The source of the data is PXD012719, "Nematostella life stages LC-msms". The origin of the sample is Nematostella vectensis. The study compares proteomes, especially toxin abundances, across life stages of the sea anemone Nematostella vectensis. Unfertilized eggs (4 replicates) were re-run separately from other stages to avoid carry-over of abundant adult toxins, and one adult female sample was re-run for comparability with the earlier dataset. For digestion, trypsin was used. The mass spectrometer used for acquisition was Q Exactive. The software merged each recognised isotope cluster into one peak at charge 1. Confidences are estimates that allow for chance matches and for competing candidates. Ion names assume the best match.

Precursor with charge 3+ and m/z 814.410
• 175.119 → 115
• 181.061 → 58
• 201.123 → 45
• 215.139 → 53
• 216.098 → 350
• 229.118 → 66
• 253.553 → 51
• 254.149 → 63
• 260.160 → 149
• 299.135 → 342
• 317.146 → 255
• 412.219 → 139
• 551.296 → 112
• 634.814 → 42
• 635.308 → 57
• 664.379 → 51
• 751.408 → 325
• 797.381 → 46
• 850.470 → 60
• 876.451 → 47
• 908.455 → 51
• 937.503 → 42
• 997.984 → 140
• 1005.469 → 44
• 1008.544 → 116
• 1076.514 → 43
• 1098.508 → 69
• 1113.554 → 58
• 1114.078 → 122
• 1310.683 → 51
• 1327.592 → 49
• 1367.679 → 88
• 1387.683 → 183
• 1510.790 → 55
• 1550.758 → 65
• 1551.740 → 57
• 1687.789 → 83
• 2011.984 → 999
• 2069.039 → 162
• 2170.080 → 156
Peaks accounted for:
175.12 → y1 +R
551.30 → y4 +YNV
664.38 → y5 +L
751.41 → y6 +S
850.47 → y7 +V
937.50 → y8 +S
1008.54 → y9 +A
1387.68 → y12 +SYE
1550.76 → y13 +Y
1687.79 → y14 +H
908.46 → y16^2 +GA
2011.98 → y18 +PV
1113.55 → y20^2 +TL
216.10 → b2 +SQ
317.15 → b3 +T
997.98 → y18-NH3^2
299.14 → b3-H2O
412.22 → b4-H2O
201.12 → internal SL
215.14 → internal TL
254.15 → internal PVG
Possible identities: {"SQTLPVGAHYSYEASVSLYNVR": "99%"}
Chemical formula: C109H165N29O35; Theoretical neutral mass: 2440.2023 Da; Backbone bonds with an ion: 14 of 21; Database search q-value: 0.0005; Protein: 3-keto-disaccharide hydrolase domain-containing protein (NEMVEDRAFT_v1g246689, A7SQ30); Taxon: Nematostella vectensis; Observed mass: 2440.208 Da